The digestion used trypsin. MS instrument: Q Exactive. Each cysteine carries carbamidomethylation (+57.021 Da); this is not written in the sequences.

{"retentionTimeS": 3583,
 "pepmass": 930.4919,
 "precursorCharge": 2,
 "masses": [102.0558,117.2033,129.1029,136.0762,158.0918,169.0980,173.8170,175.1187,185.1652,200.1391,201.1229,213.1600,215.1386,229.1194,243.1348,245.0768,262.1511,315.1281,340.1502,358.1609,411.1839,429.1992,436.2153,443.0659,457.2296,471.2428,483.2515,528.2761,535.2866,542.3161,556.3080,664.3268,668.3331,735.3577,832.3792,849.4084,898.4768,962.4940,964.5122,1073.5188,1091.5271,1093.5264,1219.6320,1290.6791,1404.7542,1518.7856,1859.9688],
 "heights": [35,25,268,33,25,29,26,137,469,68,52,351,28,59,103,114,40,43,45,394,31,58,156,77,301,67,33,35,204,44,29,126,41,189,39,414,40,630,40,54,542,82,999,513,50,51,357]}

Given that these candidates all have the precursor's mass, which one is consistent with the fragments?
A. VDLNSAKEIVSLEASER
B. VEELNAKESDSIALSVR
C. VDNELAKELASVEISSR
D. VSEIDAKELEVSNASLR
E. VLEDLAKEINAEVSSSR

Choice E, VLEDLAKEINAEVSSSR. Series b and y, matched ions: 1 for A, 5 for B, 2 for C, 1 for D and 15 for E.

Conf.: high, 99%
Ion assignments:
imm(E)	102.0558
y(1)-NH3+	158.0918
y(1)+	175.1187
a(2)+	185.1652
internal AK	200.1391
internal DL-CO	201.1229
b(2)+	213.1600
internal LE-CO	215.1386
internal DL	229.1194
internal LE	243.1348
internal ED	245.0768
y(2)+	262.1511
internal NAE	315.1281
internal LED-H2O	340.1502
internal LED	358.1609
internal EDLA	429.1992
y(4)+	436.2153
b(4)+	457.2296
internal LEDL	471.2428
y(5)+	535.2866
y(6)+	664.3268
y(7)+	735.3577
y(8)-NH3+	832.3792
y(8)+	849.4084
b(8)+	898.4768
y(9)+	962.4940
y(10)-H2O+	1073.5188
y(10)+	1091.5271
y(11)+	1219.6320
y(12)+	1290.6791
y(14)+	1518.7856
precursor+	1859.9688